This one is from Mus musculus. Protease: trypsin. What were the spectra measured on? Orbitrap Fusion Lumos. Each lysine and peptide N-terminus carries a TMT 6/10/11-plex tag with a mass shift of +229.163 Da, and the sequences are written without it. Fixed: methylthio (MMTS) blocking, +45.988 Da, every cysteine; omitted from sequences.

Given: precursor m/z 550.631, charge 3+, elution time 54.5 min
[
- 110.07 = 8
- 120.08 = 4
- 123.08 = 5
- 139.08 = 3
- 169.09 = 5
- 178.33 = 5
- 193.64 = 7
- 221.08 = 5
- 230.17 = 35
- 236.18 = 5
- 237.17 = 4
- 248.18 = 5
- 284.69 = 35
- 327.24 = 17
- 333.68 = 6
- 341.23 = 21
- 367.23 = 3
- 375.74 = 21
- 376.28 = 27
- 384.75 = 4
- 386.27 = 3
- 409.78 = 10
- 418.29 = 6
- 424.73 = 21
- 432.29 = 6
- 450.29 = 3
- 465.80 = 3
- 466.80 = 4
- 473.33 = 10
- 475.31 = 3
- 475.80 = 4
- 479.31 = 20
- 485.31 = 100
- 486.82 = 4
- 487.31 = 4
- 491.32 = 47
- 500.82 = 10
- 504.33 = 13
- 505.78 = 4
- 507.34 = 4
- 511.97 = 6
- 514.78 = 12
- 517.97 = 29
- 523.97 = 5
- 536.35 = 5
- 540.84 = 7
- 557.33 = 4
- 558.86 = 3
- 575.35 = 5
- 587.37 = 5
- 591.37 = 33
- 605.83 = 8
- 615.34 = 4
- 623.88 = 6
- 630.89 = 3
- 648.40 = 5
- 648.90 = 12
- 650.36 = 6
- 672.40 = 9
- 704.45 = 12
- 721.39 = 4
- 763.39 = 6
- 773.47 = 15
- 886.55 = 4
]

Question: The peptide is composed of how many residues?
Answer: It has 9 residues.

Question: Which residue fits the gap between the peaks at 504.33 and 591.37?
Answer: The gap is 87.04, which matches serine (S), residue mass 87.03.

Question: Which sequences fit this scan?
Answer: {"RLS(+79.97)LS(+79.97)LSQK": "99%"}

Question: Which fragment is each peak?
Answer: 193.64 is b1++ | 230.17 is whole tag | 284.69 is b3-H3PO4++ | 333.68 is b3++ | 341.23 is b4-H3PO4++ | 376.28 is y1 | 386.27 is b1 | 424.73 is b5-H3PO4++ | 487.31 is y2-NH3 | 504.33 is y2 | 517.97 is precursor-H3PO4+++ | 591.37 is y3 | 704.45 is y4 | 773.47 is y5-H3PO4 | 886.55 is y6-H3PO4

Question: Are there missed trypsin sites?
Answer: Yes, 1: after R1.

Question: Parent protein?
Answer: Striated muscle-specific serine/threonine-protein kinase (Speg, Q62407), residues 2411 to 2419.

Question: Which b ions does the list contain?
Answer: b1 and b3.

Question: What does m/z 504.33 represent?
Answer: The peak at m/z 504.33 is assigned to y2, which represents the last 2 residues (QK), charge 1+.